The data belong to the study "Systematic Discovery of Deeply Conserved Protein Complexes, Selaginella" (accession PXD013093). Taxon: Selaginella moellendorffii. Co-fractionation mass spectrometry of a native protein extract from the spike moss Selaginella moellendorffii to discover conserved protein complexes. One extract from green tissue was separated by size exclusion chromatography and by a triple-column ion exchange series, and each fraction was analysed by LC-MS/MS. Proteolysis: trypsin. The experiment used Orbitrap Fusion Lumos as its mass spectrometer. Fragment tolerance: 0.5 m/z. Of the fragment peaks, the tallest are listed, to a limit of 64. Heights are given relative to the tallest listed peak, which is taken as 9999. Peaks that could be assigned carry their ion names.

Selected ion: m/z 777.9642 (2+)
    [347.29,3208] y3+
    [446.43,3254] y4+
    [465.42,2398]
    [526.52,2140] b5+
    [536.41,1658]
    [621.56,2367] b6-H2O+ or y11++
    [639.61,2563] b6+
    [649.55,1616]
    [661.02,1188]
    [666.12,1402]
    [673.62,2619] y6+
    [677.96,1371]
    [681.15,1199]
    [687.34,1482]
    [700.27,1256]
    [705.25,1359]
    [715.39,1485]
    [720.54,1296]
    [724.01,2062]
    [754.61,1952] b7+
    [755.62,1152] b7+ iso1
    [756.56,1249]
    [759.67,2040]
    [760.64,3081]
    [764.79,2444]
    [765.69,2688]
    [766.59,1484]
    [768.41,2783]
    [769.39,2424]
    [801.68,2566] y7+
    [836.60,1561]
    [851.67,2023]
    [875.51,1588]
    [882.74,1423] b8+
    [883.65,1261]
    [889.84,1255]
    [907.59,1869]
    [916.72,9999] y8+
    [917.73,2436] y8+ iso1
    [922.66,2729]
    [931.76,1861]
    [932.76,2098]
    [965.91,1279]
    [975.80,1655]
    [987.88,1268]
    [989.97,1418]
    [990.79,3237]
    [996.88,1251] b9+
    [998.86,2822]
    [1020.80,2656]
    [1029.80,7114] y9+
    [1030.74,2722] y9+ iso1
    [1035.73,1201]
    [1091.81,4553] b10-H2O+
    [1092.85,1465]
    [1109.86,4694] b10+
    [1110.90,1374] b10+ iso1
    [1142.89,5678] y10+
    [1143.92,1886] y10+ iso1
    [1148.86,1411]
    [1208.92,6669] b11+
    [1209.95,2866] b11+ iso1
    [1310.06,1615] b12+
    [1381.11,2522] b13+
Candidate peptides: {"SLLVLLDQNIVTAR": "99%"}
Modified residues: none; Formula: C69H123N19O21; Calculated mass: 1553.9141 Da; Backbone bonds with an ion: 10 of 13; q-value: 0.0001; Measured neutral mass: 1553.914 Da; Order taken from the database: S1-V4